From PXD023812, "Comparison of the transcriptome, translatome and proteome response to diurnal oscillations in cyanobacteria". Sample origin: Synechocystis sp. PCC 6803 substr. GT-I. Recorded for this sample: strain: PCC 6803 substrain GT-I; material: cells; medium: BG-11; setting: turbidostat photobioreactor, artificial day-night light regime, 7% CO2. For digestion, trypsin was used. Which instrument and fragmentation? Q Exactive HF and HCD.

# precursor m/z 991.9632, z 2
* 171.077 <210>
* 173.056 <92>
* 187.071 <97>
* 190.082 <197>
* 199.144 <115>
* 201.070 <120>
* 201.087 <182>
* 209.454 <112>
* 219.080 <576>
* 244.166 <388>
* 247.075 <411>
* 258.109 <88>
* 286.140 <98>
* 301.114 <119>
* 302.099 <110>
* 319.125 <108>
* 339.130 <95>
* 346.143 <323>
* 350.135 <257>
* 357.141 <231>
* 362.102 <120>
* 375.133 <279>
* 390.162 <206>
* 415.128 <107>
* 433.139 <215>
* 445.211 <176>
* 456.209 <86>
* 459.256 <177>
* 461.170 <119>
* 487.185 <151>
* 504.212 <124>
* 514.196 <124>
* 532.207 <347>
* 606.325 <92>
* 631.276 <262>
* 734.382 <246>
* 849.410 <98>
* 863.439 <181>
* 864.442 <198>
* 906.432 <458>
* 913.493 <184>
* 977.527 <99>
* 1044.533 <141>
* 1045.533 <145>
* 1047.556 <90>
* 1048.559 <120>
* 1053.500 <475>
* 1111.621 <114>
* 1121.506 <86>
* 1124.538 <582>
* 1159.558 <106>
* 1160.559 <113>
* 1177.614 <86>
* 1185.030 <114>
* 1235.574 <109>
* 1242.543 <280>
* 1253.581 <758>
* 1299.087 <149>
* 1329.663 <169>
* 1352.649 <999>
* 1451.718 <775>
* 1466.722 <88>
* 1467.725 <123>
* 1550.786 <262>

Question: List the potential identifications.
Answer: ADN[Deamidated]MVVVEAFGDQFSQPK
Confidence: probable

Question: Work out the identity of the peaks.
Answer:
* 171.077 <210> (n/a)
* 173.056 <92> (internal GD)
* 187.071 <97> (b2)
* 190.082 <197> (n/a)
* 199.144 <115> (internal VV)
* 201.070 <120> (n/a)
* 201.087 <182> (internal EA)
* 209.454 <112> (n/a)
* 219.080 <576> (internal N[Deamidated]M-CO)
* 244.166 <388> (y2)
* 247.075 <411> (internal N[Deamidated]M)
* 258.109 <88> (n/a)
* 286.140 <98> (n/a)
* 301.114 <119> (internal GDQ)
* 302.099 <110> (b3)
* 319.125 <108> (n/a)
* 339.130 <95> (n/a)
* 346.143 <323> (internal N[Deamidated]MV)
* 350.135 <257> (n/a)
* 357.141 <231> (n/a)
* 362.102 <120> (internal DN[Deamidated]M)
* 375.133 <279> (n/a)
* 390.162 <206> (n/a)
* 415.128 <107> (b4-H2O)
* 433.139 <215> (b4)
* 445.211 <176> (internal N[Deamidated]MVV)
* 456.209 <86> (n/a)
* 459.256 <177> (y4)
* 461.170 <119> (internal DN[Deamidated]MV)
* 487.185 <151> (n/a)
* 504.212 <124> (a5)
* 514.196 <124> (b5-H2O)
* 532.207 <347> (b5)
* 606.325 <92> (y5)
* 631.276 <262> (b6)
* 734.382 <246> (y6)
* 849.410 <98> (y7)
* 863.439 <181> (n/a)
* 864.442 <198> (n/a)
* 906.432 <458> (y8)
* 913.493 <184> (n/a)
* 977.527 <99> (n/a)
* 1044.533 <141> (n/a)
* 1045.533 <145> (n/a)
* 1047.556 <90> (n/a)
* 1048.559 <120> (n/a)
* 1053.500 <475> (y9)
* 1111.621 <114> (n/a)
* 1121.506 <86> (n/a)
* 1124.538 <582> (y10)
* 1159.558 <106> (n/a)
* 1160.559 <113> (n/a)
* 1177.614 <86> (n/a)
* 1185.030 <114> (n/a)
* 1235.574 <109> (y11-H2O)
* 1242.543 <280> (n/a)
* 1253.581 <758> (y11)
* 1299.087 <149> (n/a)
* 1329.663 <169> (n/a)
* 1352.649 <999> (y12)
* 1451.718 <775> (y13)
* 1466.722 <88> (n/a)
* 1467.725 <123> (n/a)
* 1550.786 <262> (y14)

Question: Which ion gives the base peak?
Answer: m/z 1352.649 is due to y12, that is, the last 12 residues (VEAFGDQFSQPK), charge 1+.